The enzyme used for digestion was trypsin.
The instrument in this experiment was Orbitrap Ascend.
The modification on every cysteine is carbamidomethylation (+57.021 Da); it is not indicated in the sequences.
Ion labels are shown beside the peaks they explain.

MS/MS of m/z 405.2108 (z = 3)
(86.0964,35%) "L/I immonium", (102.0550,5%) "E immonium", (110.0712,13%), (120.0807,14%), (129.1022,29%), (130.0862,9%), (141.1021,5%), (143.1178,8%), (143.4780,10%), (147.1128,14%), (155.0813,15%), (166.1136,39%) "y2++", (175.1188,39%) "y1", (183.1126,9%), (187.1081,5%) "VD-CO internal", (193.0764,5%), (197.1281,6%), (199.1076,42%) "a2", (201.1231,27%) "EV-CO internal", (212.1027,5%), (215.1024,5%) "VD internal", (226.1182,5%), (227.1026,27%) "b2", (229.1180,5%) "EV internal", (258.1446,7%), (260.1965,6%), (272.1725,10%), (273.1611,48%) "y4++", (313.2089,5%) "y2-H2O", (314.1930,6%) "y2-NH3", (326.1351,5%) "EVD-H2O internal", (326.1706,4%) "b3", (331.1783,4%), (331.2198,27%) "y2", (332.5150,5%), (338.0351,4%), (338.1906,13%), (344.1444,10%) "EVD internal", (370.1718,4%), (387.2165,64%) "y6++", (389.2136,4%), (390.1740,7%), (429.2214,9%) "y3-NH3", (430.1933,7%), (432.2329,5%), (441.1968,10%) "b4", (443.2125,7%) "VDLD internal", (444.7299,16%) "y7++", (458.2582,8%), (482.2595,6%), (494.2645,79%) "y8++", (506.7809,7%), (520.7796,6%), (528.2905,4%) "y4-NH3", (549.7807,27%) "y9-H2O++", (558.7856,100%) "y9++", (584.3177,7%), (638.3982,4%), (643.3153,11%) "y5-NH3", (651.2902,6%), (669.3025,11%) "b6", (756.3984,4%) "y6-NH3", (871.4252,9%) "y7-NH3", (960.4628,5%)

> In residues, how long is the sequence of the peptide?
It has 10 residues.

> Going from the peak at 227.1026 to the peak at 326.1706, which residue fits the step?
Observed 99.0680, residue mass 99.0684, matched to valine (V).

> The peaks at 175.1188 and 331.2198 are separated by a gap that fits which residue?
The residue mass of arginine (R) is 156.1011, which matches the gap of 156.1010.

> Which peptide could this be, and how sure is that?
PEVDLDVDRR (99%)

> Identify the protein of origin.
Chromosome condensation protein dpy-27 (dpy-27, P48996), residues 24 to 33.

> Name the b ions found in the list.
b2, b3, b4 and b6.

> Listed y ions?
y1, y2, y4, y6, y7, y8 and y9.